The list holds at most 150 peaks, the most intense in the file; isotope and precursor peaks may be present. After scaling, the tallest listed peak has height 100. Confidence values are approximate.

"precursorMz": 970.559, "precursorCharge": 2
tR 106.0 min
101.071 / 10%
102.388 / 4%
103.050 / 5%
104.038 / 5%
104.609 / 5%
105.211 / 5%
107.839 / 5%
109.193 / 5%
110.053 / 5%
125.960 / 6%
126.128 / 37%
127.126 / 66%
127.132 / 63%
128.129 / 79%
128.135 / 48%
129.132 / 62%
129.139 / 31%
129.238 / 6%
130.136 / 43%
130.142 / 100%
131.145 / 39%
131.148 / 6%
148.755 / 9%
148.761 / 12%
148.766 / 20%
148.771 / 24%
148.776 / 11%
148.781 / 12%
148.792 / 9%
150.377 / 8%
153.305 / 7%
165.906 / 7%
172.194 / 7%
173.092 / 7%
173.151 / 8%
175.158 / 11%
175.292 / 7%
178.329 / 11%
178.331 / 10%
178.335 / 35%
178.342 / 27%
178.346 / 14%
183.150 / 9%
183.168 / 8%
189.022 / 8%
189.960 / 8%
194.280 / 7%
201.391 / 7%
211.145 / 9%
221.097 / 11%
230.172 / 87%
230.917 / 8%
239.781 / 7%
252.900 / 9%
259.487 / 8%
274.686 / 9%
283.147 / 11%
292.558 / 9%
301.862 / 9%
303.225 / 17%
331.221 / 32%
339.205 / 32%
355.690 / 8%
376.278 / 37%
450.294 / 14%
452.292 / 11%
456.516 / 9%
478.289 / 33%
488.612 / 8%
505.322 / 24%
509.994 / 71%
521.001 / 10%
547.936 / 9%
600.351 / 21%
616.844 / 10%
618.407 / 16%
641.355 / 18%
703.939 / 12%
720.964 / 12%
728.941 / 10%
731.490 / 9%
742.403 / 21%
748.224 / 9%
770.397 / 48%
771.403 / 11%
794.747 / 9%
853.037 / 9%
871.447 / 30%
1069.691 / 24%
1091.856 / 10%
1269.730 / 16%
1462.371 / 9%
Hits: {"(tmt)-TFYETPLQLLEK(tmt)": "high, 99%"}
Modified residues: a TMT 6/10/11-plex tag on the N-terminus and a TMT 6/10/11-plex tag on K12
Calculated mass: 1939.1072 Da
Intensity explained: 60%
Protein match: Macrophage colony-stimulating factor 1 (CSF1, P09603)
Location: 137-148
Fragment matches: Q immonium (101.07); reporter ion (126.13); reporter ion (127.13); reporter ion (127.13); reporter ion (128.13); reporter ion (128.14); reporter ion (129.13); reporter ion (129.14); reporter ion (130.14); reporter ion (130.14); reporter ion (131.15); reporter ion (131.15); tag ion (230.17); a1 (303.23); b1 (331.22); PLQ internal (339.21); y1 (376.28); a2 (450.29); PLQL internal (452.29); b2 (478.29); y2 (505.32); y3 (618.41); b3 (641.36); y4 (731.49); a4 (742.40); b4 (770.40); b4 isotope (771.40); b5 (871.45); y7 (1069.69)

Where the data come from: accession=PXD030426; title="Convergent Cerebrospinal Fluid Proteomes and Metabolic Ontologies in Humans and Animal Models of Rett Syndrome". The study covers Homo sapiens and Rattus norvegicus. The peptides come from proteins digested with trypsin. The instrument was Orbitrap Fusion Lumos, and the fragmentation method was HCD.